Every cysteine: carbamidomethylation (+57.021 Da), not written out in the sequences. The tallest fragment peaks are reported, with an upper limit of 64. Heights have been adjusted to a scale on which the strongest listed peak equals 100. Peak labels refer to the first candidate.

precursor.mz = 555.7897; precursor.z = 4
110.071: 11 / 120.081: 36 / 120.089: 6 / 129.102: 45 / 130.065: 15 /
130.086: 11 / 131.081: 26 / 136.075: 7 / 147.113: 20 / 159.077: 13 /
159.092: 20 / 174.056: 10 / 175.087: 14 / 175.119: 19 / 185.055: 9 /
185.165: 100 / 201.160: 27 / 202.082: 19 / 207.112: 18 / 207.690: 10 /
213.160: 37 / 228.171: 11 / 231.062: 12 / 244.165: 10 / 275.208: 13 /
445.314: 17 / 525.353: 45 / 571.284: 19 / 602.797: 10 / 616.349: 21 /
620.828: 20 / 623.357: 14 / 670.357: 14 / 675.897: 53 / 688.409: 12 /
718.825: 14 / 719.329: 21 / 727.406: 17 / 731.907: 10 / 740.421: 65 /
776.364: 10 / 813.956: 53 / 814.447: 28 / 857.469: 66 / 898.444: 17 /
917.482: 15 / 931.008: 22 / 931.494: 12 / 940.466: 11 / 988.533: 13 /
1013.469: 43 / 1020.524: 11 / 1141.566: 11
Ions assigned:
mz,ion
120.081,imm. F
131.081,a(2)
159.077,b(2)
175.119,y(1)
525.353,y(9)++
675.897,y(12)++
731.907,y(13)-NH3++
740.421,y(13)++
813.956,y(14)++
857.469,y(15)++
931.008,y(16)++
Putative IDs:
1. SASNFSFEGEDIRGPIKPLR (0.90)
Modifications: none
Theoretical neutral mass: 2219.1335 Da
Precursor mass error: -1.7 ppm
Share of listed intensity explained: 35%
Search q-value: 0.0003
Protein: Chaperonin GroS protein (TGME49_273960, S8EZ13)
Location: 155-174
Residues whose order the peaks leave open: S1-A2, S3-N4, G9-D11, I12-L19

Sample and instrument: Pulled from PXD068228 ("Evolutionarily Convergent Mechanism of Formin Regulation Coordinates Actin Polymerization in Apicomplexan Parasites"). The specimen is from Toxoplasma gondii ME49. The sample was digested using trypsin. Measurements were performed with Orbitrap Eclipse as the instrument.